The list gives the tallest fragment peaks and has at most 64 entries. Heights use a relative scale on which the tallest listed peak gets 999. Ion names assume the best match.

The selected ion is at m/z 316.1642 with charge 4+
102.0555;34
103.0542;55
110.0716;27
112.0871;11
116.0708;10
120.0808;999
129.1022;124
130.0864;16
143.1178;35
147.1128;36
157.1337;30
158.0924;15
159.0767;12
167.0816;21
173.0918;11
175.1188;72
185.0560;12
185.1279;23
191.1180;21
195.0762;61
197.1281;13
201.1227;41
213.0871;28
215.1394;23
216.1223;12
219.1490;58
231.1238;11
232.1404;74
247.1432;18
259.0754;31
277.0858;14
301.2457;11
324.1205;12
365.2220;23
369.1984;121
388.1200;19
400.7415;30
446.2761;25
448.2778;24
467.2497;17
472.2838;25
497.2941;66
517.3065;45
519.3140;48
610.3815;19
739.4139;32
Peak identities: 175.1188 -> y(1), 232.1404 -> y(2), 369.1984 -> y(3), 497.2941 -> y(4), 610.3815 -> y(5), 739.4139 -> y(6), 247.1432 -> b(2), 158.0924 -> y(1)-NH3, 219.1490 -> a(2), 259.0754 -> internal-EM[+15.9949]-H2O, 277.0858 -> internal-EM[+15.9949], 102.0555 -> E immonium, 110.0716 -> H immonium, 112.0871 -> R-NH3 immonium, 120.0808 -> F immonium
Sequence: FVEM[+15.9949]EIKHGR
Estimated confidence: secure, 99%
Monoisotopic mass: 1260.6285 Da
Precursor mass error: -0.6 ppm
Share of listed intensity explained: 65%
Bonds covered: 7 of 9
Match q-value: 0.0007
Neutral mass: 1260.628 Da
Stretches of unproven order: F1-V2, E3-M4

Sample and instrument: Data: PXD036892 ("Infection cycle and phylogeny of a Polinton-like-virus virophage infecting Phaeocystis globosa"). The sample: method: Q Exactive HF. The sample was digested using trypsin. Fragmentation technique: HCD.